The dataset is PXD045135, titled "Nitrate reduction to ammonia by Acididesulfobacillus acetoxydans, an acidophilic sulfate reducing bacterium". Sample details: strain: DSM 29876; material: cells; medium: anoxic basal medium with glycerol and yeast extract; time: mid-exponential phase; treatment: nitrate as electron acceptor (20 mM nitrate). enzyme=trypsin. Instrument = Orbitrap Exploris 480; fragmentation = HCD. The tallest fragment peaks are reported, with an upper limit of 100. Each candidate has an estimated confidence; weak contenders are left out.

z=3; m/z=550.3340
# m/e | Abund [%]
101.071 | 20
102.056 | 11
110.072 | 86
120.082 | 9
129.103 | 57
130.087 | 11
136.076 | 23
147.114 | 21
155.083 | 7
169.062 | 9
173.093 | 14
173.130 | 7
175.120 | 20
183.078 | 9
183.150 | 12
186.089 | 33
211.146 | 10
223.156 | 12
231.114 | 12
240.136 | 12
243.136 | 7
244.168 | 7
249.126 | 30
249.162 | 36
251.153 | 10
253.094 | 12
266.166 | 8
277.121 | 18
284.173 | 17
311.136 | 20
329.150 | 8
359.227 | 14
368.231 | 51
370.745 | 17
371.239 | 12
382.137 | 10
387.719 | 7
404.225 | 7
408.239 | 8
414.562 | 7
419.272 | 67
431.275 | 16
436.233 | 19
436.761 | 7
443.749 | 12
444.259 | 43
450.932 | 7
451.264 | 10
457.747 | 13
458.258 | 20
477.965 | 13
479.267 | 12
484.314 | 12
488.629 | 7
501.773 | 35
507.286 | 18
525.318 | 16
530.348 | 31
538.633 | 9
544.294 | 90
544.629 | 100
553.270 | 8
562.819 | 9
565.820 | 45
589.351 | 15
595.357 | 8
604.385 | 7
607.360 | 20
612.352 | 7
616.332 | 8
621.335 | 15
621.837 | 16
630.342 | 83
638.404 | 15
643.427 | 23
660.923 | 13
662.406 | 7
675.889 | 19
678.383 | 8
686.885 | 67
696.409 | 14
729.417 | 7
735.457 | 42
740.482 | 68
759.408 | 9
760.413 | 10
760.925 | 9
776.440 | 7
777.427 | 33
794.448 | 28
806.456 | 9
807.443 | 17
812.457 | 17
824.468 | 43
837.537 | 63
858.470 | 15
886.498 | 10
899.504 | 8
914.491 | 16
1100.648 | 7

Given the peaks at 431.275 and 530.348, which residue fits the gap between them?
Observed 99.073, residue mass 99.068, matched to valine (V).

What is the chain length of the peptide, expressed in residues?
Number of residues: 14.

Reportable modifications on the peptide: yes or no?
None to report.

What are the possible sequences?
EAQLEKLPPLVQKR, probability 0.99

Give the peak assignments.
175.120 y1, 431.275 y3, 530.348 y4, 643.427 y5, 740.482 y6, 370.745 y6(2+), 837.537 y7, 419.272 y7(2+), 604.385 y10(2+), 660.923 y11(2+), 329.150 b3, 812.457 b7, 183.078 b2-H2O, 311.136 b3-H2O, 553.270 b5-H2O, 794.448 b7-H2O, 102.056 a1, 173.093 a2, 484.314 LEKL internal, 101.071 imm(Q)
Likely interfering peptide: ANLHILDHPLIQHK (3+), giving 147.114 y1, 186.089 b2, 284.173 y2, 436.233 b4, 525.318 y4, 638.404 y5, 662.406 b6, 735.457 y6, 777.427 b7, 914.491 b8